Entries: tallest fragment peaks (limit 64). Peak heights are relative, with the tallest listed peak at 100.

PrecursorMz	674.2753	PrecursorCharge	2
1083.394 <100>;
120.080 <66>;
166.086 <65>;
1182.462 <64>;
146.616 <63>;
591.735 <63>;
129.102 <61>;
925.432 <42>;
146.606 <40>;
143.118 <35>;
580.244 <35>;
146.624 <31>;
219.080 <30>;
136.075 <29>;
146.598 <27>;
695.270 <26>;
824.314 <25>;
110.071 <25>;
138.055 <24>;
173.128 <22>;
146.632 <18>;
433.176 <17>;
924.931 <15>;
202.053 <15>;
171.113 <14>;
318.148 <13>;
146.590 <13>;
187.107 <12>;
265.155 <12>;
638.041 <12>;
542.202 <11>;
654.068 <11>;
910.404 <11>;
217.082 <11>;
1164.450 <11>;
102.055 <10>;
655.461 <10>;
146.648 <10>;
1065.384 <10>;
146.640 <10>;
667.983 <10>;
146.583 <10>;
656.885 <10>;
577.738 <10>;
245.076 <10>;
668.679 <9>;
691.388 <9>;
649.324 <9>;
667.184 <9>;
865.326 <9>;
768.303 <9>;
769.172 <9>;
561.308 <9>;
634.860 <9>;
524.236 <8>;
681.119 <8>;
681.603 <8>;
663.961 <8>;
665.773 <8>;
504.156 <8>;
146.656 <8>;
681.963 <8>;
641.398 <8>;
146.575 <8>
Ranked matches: {"AM[Oxidation]VDFDEGSDVF": "99%"}
Monoisotopic mass: 1346.5336 Da | Precursor mass error: +1.8 ppm | Share of listed intensity explained: 38% | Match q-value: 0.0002 | Source protein: Dolichyl-diphosphooligosaccharide--protein glycosyltransferase subunit MAGT1 (MAGT1, Q9H0U3) | Position in protein: 117-128 | Protein's organism: Homo sapiens | Neutral mass: 1346.536 Da | Residues whose order the peaks leave open: A1-M2, G8-D10
Peaks accounted for: imm(E) = 102.06 | imm(F) = 120.08 | y1 = 166.09 | b2 = 219.08 | y2 = 265.16 | b3 = 318.15 | b4 = 433.18 | y5 = 524.24 | b5 = 580.24 | b6 = 695.27 | y7 = 768.30 | b7 = 824.31 | b10-H2O = 1065.38 | b10 = 1083.39 | b11-H2O = 1164.45 | b11 = 1182.46

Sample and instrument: organism=Homo sapiens. The study characterises the HLA class I immunopeptidome of an Ewing sarcoma cell line expressing HLA-A*02:01 to find presented epitopes of the tumour-associated antigen LOXHD1. Cells were analysed before and after interferon gamma exposure, and the eluted peptides were fractionated into pools before LC-MS. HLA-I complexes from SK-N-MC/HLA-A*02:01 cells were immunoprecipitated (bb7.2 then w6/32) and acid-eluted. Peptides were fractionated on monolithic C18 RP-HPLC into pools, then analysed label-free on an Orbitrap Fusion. Digestion enzyme: none used. Acquisition: HCD on Orbitrap Fusion.